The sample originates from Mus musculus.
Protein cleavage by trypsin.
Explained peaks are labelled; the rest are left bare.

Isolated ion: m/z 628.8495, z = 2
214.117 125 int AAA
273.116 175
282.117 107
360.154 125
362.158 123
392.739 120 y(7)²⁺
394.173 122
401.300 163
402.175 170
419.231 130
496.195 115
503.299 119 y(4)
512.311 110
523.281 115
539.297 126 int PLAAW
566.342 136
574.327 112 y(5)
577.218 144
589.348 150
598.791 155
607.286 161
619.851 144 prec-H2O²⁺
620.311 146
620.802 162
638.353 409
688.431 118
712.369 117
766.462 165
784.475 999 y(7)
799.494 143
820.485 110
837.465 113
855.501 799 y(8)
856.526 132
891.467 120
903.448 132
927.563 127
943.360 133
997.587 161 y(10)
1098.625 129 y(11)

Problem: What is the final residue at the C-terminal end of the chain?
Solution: The residue is lysine (K).

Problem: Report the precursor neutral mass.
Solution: Computed: 1255.684 Da. Method: (m/z − 1.00728) × 2.

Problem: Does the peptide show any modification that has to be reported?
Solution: No reportable modification.

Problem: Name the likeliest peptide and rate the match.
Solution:
  ASTAAAPLAAWVK: almost certain

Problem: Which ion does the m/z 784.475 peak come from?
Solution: Ion y(7) is the peak at m/z 784.475: the last 7 residues (PLAAWVK), charge 1+.

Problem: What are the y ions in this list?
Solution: y4, y5, y7, y8, y10 and y11.

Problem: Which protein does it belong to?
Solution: Cytoplasmic dynein 2 heavy chain 1 (Dync2h1, Q45VK7), residues 3081 to 3093.